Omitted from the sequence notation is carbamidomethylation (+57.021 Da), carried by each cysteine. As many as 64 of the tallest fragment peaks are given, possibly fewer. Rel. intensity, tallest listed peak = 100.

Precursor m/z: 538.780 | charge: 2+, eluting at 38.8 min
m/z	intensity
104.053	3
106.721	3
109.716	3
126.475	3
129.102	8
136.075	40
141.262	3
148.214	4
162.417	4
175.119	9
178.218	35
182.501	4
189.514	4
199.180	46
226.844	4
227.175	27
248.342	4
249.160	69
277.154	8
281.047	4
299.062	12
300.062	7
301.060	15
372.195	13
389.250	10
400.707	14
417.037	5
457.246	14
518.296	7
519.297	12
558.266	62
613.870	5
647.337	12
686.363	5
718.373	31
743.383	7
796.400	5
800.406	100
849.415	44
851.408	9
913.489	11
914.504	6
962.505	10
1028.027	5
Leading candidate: YIK(+114.04)GYYR (90%)
Mods: a diglycine remnant of ubiquitin on K3
Explained intensity: 48%
Cleavages seen: 4 of 6
Protein match: Serine/threonine-protein phosphatase 5 (PPP5C, P53041)
Position in protein: 95-101
Observed mass: 1075.545 Da
Stretches of unproven order: G4-Y6
Labelled peaks:
104.053	3	unassigned
106.721	3	unassigned
109.716	3	unassigned
126.475	3	unassigned
129.102	8	unassigned
136.075	40	imm(Y)
141.262	3	unassigned
148.214	4	unassigned
162.417	4	unassigned
175.119	9	y1
178.218	35	unassigned
182.501	4	unassigned
189.514	4	unassigned
199.180	46	unassigned
226.844	4	unassigned
227.175	27	unassigned
248.342	4	unassigned
249.160	69	a2
277.154	8	b2
281.047	4	unassigned
299.062	12	unassigned
300.062	7	unassigned
301.060	15	unassigned
372.195	13	unassigned
389.250	10	unassigned
400.707	14	y5(2+)
417.037	5	unassigned
457.246	14	y6(2+)
518.296	7	unassigned
519.297	12	b3
558.266	62	y4
613.870	5	unassigned
647.337	12	unassigned
686.363	5	unassigned
718.373	31	unassigned
743.383	7	unassigned
796.400	5	unassigned
800.406	100	y5
849.415	44	unassigned
851.408	9	unassigned
913.489	11	y6
914.504	6	unassigned
962.505	10	unassigned
1028.027	5	unassigned

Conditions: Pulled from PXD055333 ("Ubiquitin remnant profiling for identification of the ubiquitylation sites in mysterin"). Organism(s): Homo sapiens. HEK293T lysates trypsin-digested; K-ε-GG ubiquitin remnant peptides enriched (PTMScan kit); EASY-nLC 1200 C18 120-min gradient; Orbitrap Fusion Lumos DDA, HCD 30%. Sample details: strain: HEK293T; material: cells; genotype: mysterin RING finger mutant (H4014N) overexpression; extract: K-ε-GG ubiquitin remnant peptide enrichment. Protease used: trypsin. Measured on Orbitrap Fusion Lumos (HCD).